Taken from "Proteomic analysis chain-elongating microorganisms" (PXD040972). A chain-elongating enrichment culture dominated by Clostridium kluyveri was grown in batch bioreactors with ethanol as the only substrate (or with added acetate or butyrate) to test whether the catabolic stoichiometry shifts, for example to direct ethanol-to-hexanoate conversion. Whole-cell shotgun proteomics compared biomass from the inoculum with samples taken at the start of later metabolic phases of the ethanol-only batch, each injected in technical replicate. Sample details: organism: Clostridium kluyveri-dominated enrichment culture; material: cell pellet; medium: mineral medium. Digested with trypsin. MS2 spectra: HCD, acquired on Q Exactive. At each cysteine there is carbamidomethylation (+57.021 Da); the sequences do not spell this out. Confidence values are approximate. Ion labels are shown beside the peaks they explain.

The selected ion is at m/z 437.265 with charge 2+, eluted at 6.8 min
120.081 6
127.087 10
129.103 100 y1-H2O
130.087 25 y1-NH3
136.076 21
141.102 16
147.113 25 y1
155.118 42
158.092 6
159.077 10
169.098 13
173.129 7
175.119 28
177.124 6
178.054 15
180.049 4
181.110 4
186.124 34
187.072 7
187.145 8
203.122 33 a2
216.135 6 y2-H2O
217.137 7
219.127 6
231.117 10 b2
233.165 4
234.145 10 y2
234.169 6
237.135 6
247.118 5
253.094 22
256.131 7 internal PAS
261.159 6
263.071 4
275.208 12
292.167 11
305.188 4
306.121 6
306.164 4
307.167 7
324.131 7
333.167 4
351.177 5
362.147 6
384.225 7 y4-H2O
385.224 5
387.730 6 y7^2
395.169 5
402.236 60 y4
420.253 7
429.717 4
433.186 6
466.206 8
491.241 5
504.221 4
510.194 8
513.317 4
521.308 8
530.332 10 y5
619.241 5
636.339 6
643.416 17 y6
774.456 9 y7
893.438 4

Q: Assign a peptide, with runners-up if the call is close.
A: VMLKPASK (99%)

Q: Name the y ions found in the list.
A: y1, y2, y4, y5, y6 and y7.

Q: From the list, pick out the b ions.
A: b2.